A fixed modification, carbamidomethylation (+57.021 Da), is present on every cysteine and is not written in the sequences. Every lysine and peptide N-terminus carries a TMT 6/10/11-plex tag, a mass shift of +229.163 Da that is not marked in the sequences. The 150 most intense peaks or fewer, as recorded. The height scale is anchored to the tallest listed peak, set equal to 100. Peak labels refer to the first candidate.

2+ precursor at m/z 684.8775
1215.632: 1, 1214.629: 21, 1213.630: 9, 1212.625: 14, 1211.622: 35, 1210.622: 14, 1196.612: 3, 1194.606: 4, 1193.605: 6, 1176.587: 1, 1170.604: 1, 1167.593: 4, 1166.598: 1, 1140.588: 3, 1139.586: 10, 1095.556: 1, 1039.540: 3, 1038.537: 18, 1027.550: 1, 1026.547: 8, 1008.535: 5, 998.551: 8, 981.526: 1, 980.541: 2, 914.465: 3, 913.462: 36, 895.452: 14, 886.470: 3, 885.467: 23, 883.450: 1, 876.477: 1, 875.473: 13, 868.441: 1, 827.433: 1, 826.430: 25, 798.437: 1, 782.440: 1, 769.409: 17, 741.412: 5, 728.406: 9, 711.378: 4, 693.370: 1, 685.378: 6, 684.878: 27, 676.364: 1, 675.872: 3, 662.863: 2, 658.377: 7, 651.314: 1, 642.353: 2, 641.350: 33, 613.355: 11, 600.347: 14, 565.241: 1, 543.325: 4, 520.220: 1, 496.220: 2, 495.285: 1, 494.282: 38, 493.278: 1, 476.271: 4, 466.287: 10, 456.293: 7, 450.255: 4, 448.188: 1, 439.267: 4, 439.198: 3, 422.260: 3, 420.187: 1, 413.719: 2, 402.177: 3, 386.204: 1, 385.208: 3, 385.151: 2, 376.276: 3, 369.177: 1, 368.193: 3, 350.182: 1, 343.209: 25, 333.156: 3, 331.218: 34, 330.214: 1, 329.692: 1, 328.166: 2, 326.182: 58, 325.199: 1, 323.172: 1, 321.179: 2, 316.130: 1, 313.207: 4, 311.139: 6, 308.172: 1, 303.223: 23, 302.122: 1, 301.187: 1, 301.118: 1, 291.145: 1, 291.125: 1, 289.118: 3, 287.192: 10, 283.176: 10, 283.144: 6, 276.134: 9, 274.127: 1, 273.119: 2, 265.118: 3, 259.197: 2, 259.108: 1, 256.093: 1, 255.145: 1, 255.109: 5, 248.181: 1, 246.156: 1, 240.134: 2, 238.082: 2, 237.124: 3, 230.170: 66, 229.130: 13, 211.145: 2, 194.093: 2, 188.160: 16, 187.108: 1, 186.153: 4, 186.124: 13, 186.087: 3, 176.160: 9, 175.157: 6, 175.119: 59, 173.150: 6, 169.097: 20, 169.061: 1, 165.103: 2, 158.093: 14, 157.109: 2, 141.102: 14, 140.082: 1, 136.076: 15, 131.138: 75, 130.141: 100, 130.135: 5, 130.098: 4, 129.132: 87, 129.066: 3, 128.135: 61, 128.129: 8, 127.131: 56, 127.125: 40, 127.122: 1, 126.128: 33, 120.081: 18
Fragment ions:
120.081 → Imm-F
126.128 → reporter
127.122 → reporter
127.125 → reporter
127.131 → reporter
128.129 → reporter
128.135 → reporter
129.132 → reporter
130.135 → reporter
130.141 → reporter
131.138 → reporter
136.076 → Imm-Y
141.102 → PA-28 internal
157.109 → y1-18
158.093 → y1-17
169.097 → PA internal
175.119 → y1
186.087 → QG internal
211.145 → LP internal
229.130 → y2-17
230.170 → whole tag
246.156 → y2
255.109 → QGS-18 internal
273.119 → QGS internal
276.134 → FQ internal
283.144 → YF-28 internal
303.223 → a1
311.139 → YF internal
325.199 → y3-18
326.182 → y3-17
331.218 → b1
333.156 → FQG internal
343.209 → y3
386.204 → QGSL internal
420.187 → FQGS internal
439.198 → YFQ internal
439.267 → y4-17
456.293 → y4
466.287 → a2
476.271 → b2-18
494.282 → b2
495.285 → b2 13C
496.220 → YFQG internal
543.325 → y5
600.347 → y6
613.355 → a3
641.350 → b3
642.353 → b3 13C
675.872 → p-18^2
676.364 → p-17^2
684.878 → p^2
685.378 → p^2 13C
711.378 → y7-17
728.406 → y7
741.412 → a4
769.409 → b4
798.437 → a5
826.430 → b5
827.433 → b5 13C
875.473 → y8
876.477 → y8 13C
885.467 → a6
886.470 → a6 13C
895.452 → b6-18
913.462 → b6
914.465 → b6 13C
998.551 → a7
1008.535 → b7-18
1026.547 → b7
1027.550 → b7 13C
1038.537 → y9
1039.540 → y9 13C
Possible sequences:
1) TYFQGSLPAR (near certain)
PTMs: only the fixed ones
Formula: C60[13C]4H98N15[15N]O17
Calculated monoisotopic mass: 1367.7400 Da
Mass error: +0.3 ppm
Share of listed intensity explained: 80%
Backbone bonds with an ion: 9 of 9
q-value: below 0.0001
Observed mass: 1367.740 Da
Residues whose order the peaks leave open: none

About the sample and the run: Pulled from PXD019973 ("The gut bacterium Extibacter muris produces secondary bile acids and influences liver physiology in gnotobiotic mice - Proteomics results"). The material is from Mus musculus. The sample: material: liver. enzyme=trypsin. Instrument = Q Exactive HF.